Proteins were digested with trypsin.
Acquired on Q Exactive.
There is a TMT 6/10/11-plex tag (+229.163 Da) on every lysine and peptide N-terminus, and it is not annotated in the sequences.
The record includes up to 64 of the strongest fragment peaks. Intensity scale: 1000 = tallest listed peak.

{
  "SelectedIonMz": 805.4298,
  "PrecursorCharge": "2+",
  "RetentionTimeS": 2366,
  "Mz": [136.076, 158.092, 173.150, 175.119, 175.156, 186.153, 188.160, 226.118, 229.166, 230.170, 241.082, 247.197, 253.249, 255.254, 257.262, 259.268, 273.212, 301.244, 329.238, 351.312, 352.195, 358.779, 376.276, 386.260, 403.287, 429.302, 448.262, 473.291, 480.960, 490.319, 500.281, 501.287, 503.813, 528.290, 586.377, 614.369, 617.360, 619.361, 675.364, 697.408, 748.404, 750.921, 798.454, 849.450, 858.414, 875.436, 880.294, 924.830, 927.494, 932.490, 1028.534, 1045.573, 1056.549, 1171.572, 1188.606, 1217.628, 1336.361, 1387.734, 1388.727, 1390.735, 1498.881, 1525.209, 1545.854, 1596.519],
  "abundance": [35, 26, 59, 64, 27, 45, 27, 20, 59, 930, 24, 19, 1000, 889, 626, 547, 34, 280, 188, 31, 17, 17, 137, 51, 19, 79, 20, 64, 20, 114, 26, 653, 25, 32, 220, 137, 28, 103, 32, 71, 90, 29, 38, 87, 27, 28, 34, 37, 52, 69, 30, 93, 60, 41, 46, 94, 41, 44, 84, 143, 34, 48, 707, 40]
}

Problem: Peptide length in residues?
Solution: 10 residues in total.

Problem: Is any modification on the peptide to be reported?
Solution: Yes: oxidation on M5.

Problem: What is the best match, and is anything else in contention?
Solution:
1. VGDIM(+15.99)TEENK (prob. 0.99)

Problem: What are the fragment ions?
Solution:
ion	m/z
cleaved tag	230.170
a1	301.244
b1	329.238
y1	376.276
b2	386.260
a3	473.291
y2	490.319
b3	501.287
a4	586.377
b4	614.369
y3	619.361
b5-CH4SO	697.408
y4	748.404
b6-CH4SO	798.454
y5	849.450
b7-CH4SO	927.494
y6-CH4SO	932.490
y7-CH4SO	1045.573
y9-CH4SO	1217.628

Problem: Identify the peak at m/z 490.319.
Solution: For m/z 490.319, the assignment is y2: the last 2 residues (NK), charge 1+.

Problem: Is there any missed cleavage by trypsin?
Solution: None present.

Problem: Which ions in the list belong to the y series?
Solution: y1, y2, y3, y4 and y5.

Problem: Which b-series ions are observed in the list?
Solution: b1, b2, b3 and b4.